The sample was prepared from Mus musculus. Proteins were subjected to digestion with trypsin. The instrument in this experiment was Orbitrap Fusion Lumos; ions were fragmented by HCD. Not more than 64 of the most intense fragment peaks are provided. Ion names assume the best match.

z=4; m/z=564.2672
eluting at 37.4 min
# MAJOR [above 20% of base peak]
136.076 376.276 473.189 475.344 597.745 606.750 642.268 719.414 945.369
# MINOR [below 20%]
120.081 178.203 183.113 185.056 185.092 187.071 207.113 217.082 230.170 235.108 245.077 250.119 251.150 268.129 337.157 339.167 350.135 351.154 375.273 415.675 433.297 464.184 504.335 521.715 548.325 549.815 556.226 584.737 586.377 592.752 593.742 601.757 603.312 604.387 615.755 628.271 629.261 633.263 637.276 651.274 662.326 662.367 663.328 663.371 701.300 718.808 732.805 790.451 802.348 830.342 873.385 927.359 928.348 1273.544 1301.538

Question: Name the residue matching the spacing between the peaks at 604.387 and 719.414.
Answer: The gap comes to 115.027. The residue that fits is aspartate (D), residue mass 115.027.

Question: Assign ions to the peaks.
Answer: {"376.28": "y1 +K[+229.1629]", "475.34": "y2 +V", "604.39": "y3 +E", "719.41": "y4 +D", "790.45": "y5 +A", "701.30": "b5", "351.15": "b5^2", "830.34": "b6 +E", "415.68": "b6^2", "945.37": "b7 +D", "473.19": "b7^2", "521.72": "b8^2 +P", "615.76": "b10^2 +ST", "1301.54": "b11 +A", "651.27": "b11^2", "732.81": "b12^2 +Y", "586.38": "y3-18", "927.36": "b7-18", "928.35": "b7-17", "464.18": "b7-18^2", "556.23": "b9-18^2", "606.75": "b10-18^2", "642.27": "b11-18^2", "802.35": "a6", "1273.54": "a11", "185.09": "internal PS", "187.07": "internal AD", "207.11": "internal AY-28", "217.08": "internal ED-28", "235.11": "internal AY", "245.08": "internal ED", "350.14": "internal YAD", "136.08": "imm(Y)", "230.17": "intact tag"}

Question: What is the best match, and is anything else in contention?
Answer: YREDHEDPSTAYADEVK[+229.1629]
Match confidence: 0.99
Other candidates: -